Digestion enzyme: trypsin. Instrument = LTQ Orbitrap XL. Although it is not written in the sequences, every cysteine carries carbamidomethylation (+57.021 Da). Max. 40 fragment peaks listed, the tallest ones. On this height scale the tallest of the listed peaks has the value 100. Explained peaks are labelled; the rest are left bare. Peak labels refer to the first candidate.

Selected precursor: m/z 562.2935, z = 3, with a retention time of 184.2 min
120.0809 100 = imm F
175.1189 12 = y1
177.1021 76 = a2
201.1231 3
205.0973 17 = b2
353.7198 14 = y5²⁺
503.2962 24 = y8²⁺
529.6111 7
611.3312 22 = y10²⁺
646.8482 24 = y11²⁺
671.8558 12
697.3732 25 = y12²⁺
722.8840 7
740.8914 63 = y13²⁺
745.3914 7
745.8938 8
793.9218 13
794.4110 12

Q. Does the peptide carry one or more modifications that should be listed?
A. Nope.

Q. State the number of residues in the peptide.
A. Peptide length = 15 residues.

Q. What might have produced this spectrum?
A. GFSTATDLADYLVRR, high, 99%

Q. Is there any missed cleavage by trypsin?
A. 1 (after R14).

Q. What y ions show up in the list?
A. y1, y5, y8, y10, y11, y12 and y13.

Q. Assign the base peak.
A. The ion imm F gives the peak at m/z 120.0809; it corresponds to the immonium ion of phenylalanine.

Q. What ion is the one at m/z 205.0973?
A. At m/z 205.0973 the ion is b2, which denotes the first 2 residues (GF), charge 1+.